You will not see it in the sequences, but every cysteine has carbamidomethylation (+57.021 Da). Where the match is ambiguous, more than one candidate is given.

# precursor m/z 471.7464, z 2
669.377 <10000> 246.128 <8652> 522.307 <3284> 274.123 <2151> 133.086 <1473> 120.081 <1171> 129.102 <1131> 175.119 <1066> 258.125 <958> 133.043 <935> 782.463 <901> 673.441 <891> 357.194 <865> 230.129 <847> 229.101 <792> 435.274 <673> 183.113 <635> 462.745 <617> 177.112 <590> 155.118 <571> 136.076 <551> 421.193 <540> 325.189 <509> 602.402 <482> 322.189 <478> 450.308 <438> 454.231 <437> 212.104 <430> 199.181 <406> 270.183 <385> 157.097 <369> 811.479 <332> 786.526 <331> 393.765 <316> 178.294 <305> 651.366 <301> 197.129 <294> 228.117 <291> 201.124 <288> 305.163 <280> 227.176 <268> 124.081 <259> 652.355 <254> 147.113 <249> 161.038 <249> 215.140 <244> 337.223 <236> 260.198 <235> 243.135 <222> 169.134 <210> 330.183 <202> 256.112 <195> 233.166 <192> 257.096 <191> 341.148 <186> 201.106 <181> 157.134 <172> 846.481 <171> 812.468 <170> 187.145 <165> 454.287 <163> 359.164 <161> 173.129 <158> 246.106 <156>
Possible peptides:
- CLFSLFR, 99%
Elemental formula: C44H67N11O10S; Backbone bonds with an ion: 6 of 6; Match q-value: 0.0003; From protein: Cilia- and flagella-associated protein 70 (Cfap70, D3YVL2); Location: 377-383; Order not fixed by the main ion series: none
Annotation:
m/z 669.377: y5
m/z 246.128: a2
m/z 522.307: y4
m/z 274.123: b2
m/z 120.081: imm F
m/z 175.119: y1
m/z 133.043: a1
m/z 782.463: y6
m/z 435.274: y3
m/z 183.113: SL-18 internal
m/z 462.745: prec-18^2
m/z 421.193: b3
m/z 322.189: y2
m/z 651.366: y5-18
m/z 201.124: SL internal
m/z 305.163: y2-17
m/z 652.355: y5-17
m/z 256.112: b2-18
m/z 173.129: SL-28 internal

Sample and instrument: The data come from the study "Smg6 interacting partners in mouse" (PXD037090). The sample material stems from Mus musculus. Experimental condition: material: chromatoid body from testis; genotype: control (Smg6 floxed, Ngn3-Cre negative); extract: DDX4 immunoprecipitation (chromatoid body isolation). Proteins were subjected to digestion with trypsin. The measurements used LTQ Orbitrap Elite as the mass spectrometer and HCD for fragmentation.